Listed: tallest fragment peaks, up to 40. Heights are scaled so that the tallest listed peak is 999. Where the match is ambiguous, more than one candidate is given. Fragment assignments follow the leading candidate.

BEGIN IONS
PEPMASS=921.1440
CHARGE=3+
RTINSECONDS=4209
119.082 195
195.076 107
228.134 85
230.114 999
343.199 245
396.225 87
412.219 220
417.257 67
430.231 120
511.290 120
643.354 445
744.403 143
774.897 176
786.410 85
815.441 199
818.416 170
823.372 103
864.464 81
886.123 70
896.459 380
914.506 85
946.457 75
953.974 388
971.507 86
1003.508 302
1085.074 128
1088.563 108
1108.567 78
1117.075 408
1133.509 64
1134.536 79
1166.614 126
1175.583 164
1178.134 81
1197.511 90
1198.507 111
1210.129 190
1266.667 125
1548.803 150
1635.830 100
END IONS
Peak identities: b2 at 230.114, y5 at 643.354, y21^2 at 1117.075, y17^2 at 953.974, y16^2 at 896.459, y18^2 at 1003.508, b3 at 343.199, b4-H2O at 412.219, y7 at 815.441, y23^2 at 1210.129, y13^2 at 774.897, y14^2 at 818.416, y10 at 1175.583, y13 at 1548.803, y6 at 744.403, y21-CH4SO^2 at 1085.074, y22^2 at 1166.614, y24^2 at 1266.667, b5-H2O at 511.290, b4 at 430.231, y20^2 at 1088.563, y14 at 1635.830, y18-CH4SO^2 at 971.507, y8 at 914.506, int(IN) at 228.134, y16-CH4SO^2 at 864.464, y21-NH3^2 at 1108.567, y3 at 417.257
Proposed peptide: TQLSVGGLVN(+0.98)GVSPYINM(+15.99)VATPENRK, probability 98%
Modified residues: deamidation on N10 and oxidation on M18
Matched intensity: 84%
Source protein: chitinase (chia.1, Q7ZVF1)
Neutral mass: 2760.410 Da

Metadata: The sample originates from Danio rerio. Conditions of this sample: material: gastrointestinal tract. The digestion used trypsin. MS instrument: Q Exactive HF | fragmentation: HCD.